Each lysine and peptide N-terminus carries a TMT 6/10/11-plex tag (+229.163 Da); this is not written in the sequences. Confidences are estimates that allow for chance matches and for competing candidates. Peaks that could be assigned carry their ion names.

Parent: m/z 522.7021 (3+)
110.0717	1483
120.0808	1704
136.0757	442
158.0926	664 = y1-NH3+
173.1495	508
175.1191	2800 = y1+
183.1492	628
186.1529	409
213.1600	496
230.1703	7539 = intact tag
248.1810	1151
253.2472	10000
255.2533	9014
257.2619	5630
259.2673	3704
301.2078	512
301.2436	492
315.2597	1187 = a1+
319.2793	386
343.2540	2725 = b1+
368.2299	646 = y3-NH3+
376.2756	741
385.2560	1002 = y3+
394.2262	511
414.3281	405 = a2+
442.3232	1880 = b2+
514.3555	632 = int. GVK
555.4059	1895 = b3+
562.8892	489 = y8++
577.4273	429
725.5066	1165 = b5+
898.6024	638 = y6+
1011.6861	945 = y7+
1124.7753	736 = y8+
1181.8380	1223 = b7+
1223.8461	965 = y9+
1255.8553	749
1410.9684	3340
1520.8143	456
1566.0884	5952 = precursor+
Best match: LVLLGVKPIR 0.99
PTMs: only the fixed ones
Precursor error: +3.0 ppm
Share of listed intensity explained: 44%
Bonds covered: 7 of 9
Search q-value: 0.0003
Protein: ATP-dependent helicase NAM7 (KIW84_025109, A0A9D4YHA8)
Residues: 700-709
Measured neutral mass: 1565.084 Da

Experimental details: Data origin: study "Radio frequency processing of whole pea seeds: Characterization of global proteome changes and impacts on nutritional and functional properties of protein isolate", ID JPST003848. Taxon: Lathyrus oleraceus subsp. oleraceus. Sample details: material: seed protein isolate. enzyme=trypsin. MS instrument: Q Exactive.